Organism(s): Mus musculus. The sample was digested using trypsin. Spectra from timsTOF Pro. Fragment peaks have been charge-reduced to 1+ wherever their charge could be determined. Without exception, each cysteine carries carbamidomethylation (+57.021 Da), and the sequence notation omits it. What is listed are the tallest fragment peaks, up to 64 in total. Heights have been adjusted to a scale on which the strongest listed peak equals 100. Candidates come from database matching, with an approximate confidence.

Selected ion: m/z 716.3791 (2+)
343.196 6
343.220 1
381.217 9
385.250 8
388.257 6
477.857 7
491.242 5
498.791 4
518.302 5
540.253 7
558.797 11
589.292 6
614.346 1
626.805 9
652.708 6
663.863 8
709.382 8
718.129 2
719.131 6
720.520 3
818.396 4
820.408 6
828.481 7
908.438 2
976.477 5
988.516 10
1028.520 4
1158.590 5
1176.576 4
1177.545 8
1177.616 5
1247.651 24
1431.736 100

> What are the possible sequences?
{"ALASTCK[+86.0368]PELQK": "90%"}

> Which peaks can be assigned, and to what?
388.26 (y3); 614.35 (y5); 828.48 (y6); 988.52 (y7); 1176.58 (y9); 1247.65 (y10); 343.20 (b4); 818.40 (b7); 1158.59 (y9-H2O)

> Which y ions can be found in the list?
y3, y5, y6, y7, y9 and y10.

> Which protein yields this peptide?
Protein Niban 1 (Niban1, Q3UW53), residues 510 to 521.

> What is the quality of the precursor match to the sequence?
The theoretical value, m/z 716.3792, yields a relative error of -0.2 ppm.